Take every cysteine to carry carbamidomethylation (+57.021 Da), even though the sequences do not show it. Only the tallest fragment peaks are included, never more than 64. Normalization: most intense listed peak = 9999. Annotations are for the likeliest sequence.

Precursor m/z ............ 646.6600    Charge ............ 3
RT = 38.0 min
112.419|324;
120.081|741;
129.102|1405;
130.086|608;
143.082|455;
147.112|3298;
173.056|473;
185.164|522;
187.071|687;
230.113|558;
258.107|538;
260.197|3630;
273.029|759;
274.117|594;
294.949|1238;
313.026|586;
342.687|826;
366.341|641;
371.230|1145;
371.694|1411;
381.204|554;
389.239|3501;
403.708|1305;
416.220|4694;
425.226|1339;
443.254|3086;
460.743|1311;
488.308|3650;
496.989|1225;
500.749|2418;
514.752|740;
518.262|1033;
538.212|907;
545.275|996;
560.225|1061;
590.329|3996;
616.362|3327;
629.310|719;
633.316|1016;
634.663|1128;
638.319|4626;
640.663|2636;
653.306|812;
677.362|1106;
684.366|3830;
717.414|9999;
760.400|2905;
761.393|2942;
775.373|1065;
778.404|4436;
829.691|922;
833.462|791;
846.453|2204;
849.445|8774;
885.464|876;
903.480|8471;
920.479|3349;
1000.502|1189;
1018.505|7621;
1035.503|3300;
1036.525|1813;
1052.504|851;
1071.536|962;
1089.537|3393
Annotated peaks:
y1 147.11
y2 260.20
y3 389.24
y4 488.31
y5 616.36
y6 717.41
y7 846.45
y8 903.48
y9 1018.51
y10 1089.54
y10^2+ 545.28
b4 443.25
b5 590.33
b6 677.36
b7 778.40
b8 849.45
b8^2+ 425.23
b9 920.48
b9^2+ 460.74
b10 1035.50
b10^2+ 518.26
b15^2+ 775.37
y1-18 129.10
y1-17 130.09
y3-18 371.23
y8-18 885.46
y9-18 1000.50
y9-18^2+ 500.75
y10-18 1071.54
b7-18 760.40
b7-17 761.39
b8-18^2+ 416.22
b13-17^2+ 653.31
precursor-18^3+ 640.66
internal AA 143.08
internal DG 173.06
internal AD 187.07
internal TQ 230.11
internal AAD 258.11
Imm-F 120.08
Call: KSQVFSTAADGQ(+0.98)TQVEIK [0.90]
Mods: deamidation on Q12
Monoisotopic mass: 1936.9742 Da
Error: -8.3 ppm
Cleavages seen: 14 of 17
Protein: Stress-70 protein, mitochondrial (HSPA9, P38646)
Species: Homo sapiens
Neutral mass: 1936.958 Da
Residues whose order the peaks leave open: K1-V4

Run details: Organism(s): Homo sapiens. Digestion was done with trypsin. Fragmentation by HCD.